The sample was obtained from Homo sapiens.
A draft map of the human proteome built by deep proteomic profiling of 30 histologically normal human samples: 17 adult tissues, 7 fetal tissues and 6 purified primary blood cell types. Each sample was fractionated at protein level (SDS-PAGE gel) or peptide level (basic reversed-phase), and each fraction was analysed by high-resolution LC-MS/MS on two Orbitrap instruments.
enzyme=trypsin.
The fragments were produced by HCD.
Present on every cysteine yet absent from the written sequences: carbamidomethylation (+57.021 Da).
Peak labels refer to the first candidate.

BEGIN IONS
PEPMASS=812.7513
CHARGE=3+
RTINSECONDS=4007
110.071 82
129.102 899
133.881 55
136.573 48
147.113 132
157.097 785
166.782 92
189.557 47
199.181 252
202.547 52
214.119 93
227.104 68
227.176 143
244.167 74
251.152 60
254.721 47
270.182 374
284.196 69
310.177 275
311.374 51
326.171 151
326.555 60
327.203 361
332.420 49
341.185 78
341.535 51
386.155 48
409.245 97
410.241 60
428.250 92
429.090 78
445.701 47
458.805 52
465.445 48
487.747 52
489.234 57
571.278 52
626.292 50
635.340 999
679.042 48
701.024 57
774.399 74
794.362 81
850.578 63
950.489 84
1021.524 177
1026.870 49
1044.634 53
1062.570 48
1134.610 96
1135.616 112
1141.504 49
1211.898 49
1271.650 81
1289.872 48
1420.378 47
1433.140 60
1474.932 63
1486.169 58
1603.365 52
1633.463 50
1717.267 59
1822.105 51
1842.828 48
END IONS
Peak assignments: 147.113 = y1, 310.177 = y2, 409.245 = y3, 635.340 = y5, 950.489 = y8, 1021.524 = y9, 1134.610 = y10, 157.097 = b1, 270.182 = b2, 327.203 = b3, 428.250 = b4, 410.241 = b4-H2O, 129.102 = a1, 227.104 = internal PE, 251.152 = internal IH, 326.171 = internal LDP, 489.234 = internal PEVY, 110.071 = imm(H), 1135.616 = y10 isotope
Top hit: (carb)-LLGTSADVDIHHLASLDPEVYK - near certain
Mods: carbamylation on the N-terminus
Formula: C108H170N28O36
Calculated monoisotopic mass: 2435.2333 Da
Precursor error: -0.5 ppm
Explained intensity: 63%
From protein: Ubiquitin-protein ligase E3C (UBE3C, Q15386)
Taxon: Homo sapiens
Measured neutral mass: 2435.232 Da
Order taken from the database: S5-H12, S15-D17, P18-E19